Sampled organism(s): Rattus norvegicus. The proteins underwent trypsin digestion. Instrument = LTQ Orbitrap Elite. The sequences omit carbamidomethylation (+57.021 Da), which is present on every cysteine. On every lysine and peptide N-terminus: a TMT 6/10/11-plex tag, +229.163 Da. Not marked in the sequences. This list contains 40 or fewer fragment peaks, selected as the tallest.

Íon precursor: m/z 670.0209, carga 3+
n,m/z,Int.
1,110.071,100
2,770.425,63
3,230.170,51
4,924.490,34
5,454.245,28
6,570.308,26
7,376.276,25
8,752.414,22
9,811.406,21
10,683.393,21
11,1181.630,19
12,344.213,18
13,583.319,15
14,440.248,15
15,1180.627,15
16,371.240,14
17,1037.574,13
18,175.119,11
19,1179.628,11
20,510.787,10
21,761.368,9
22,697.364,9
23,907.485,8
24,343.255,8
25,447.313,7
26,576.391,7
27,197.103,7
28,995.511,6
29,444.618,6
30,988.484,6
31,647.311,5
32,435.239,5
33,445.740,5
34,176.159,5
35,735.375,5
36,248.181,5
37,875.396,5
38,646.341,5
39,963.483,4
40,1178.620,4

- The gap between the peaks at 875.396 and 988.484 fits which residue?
  A residue mass of 113.084, that of leucine or isoleucine (L/I), matches the observed gap of 113.088.

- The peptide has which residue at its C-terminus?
  R, arginine.

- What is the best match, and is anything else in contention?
  NPEISHLLNNPDIM(ox)R (secure, 99%)

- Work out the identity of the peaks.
  y1 (175.119) | y3 (435.239) | y6 (761.368) | y7 (875.396) | y8 (988.484) | b1 (344.213) | b3 (570.308) | b4 (683.393) | b5 (770.425) | b6 (907.485) | b6²⁺ (454.245) | b7²⁺ (510.787) | y3-CH4SO (371.240) | y5-CH4SO (583.319) | y6-CH4SO (697.364) | y7-CH4SO (811.406) | y8-CH4SO (924.490) | y9-CH4SO (1037.574) | b5-H2O (752.414) | immonium H (110.071) | intact tag (230.170)

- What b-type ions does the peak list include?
  b1, b3, b4, b5, b6 and b7.

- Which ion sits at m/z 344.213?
  m/z 344.213 is b1: the first residue (N), charge 1+.

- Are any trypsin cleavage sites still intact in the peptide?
  Zero.

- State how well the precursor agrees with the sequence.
  -0.1 ppm, based on a calculated m/z of 670.0210.